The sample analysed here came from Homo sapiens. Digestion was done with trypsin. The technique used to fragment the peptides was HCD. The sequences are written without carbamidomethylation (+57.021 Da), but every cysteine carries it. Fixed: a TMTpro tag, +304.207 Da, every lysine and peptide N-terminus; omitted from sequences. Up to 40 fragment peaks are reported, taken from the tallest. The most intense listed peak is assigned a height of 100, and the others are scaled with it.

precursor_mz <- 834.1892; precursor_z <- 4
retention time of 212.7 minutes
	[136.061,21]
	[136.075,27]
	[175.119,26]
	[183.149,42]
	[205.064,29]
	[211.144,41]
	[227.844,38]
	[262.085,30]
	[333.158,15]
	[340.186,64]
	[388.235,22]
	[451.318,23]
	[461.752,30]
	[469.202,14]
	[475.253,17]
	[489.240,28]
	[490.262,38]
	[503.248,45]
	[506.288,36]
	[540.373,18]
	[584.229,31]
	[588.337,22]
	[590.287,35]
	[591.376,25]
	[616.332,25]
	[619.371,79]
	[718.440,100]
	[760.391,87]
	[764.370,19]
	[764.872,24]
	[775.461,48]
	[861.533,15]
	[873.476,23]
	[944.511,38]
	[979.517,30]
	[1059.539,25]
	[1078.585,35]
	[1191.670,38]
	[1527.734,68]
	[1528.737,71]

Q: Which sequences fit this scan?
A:
1. SNLVGM(ox)GVIPLEYLPGENADALGLTGQER, 0.99

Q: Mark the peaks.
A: b4 = 718.440; y7 = 760.391; b3 = 619.371; y15 M+1 = 1528.737; y15 = 1527.734; PLE internal = 340.186; b5 = 775.461; PLEY internal = 503.248; IP-28 internal = 183.149; IP internal = 211.144; y9 = 944.511; b9 = 1191.670; b2 = 506.288; y5 = 590.287; b8 = 1078.585; PGENAD internal = 584.229; b7 = 979.517; GM(ox)G internal = 262.085; GM(ox) internal = 205.064; y4 = 489.240; Y immonium = 136.075; y1 = 175.119; PLEYL internal = 616.332; a3 = 591.376; y10 = 1059.539; y15^2 M+1 = 764.872; y8 = 873.476; y15^2 = 764.370; PGENA internal = 469.202